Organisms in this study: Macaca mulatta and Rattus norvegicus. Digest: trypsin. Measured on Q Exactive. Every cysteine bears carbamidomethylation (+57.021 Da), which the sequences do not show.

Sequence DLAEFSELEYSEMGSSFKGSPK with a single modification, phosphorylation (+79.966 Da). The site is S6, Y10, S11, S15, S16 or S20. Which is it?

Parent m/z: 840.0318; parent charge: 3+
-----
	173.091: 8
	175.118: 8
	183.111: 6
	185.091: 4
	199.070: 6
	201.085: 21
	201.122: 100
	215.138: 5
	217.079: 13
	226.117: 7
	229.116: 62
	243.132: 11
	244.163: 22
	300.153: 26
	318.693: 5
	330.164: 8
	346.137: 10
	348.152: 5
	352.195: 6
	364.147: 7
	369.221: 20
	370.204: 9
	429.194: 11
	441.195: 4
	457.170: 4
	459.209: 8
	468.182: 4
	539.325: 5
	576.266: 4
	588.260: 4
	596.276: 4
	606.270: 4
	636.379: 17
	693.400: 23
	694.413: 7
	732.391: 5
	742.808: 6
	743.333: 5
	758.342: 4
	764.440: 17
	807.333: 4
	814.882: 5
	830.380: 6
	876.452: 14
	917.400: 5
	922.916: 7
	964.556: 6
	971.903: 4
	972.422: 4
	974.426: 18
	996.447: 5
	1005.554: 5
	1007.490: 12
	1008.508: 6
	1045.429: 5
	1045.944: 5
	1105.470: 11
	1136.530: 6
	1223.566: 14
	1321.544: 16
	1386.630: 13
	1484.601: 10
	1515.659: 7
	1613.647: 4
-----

The modification must be on S20, not on S16, to fit y4 at 468.182, y5 at 596.276 and y6 at 743.333. The assignment to S20 agrees with y4 at 468.182, y6 at 743.333 and y7 at 830.380, while the assignment to S15 does not. The assignment to S20 agrees with y8^2+ at 459.209, y9 at 974.426 and y10 at 1105.470, while the assignment to S11 does not. Site assignment: S20 (DLAEFSELEYSEMGSSFKGS[Phospho]PK).

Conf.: confident, 99%
Assigned peaks: y2 = 244.163, y4 = 468.182, y5 = 596.276, y6 = 743.333, y7 = 830.380, y8 = 917.400, y8^2+ = 459.209, y9 = 974.426, y10 = 1105.470, y12 = 1321.544, y13 = 1484.601, y13^2+ = 742.808, y14 = 1613.647, y14^2+ = 807.333, y17^2+ = 971.903, y18^2+ = 1045.429, b2 = 229.116, b3 = 300.153, b4 = 429.194, b5 = 576.266, y4-H3PO4 = 370.204, y7-H3PO4 = 732.391, y9-H3PO4 = 876.452, y10-H3PO4 = 1007.490, y11-H3PO4 = 1136.530, y12-H3PO4 = 1223.566, y13-H3PO4 = 1386.630, y14-H3PO4 = 1515.659, y14-H3PO4^2+ = 758.342, y15-H3PO4^2+ = 814.882, y17-H3PO4^2+ = 922.916, y18-H3PO4^2+ = 996.447, b19-NH3^2+ = 1045.944, a2 = 201.122, int(AE-CO) = 173.091, int(SE-H2O) = 199.070, int(AE) = 201.085, int(EL-CO) = 215.138, int(SE) = 217.079, int(EL) = 243.132, int(SEL) = 330.164, int(EFS-H2O) = 346.137, int(AEF) = 348.152, int(EFS) = 364.147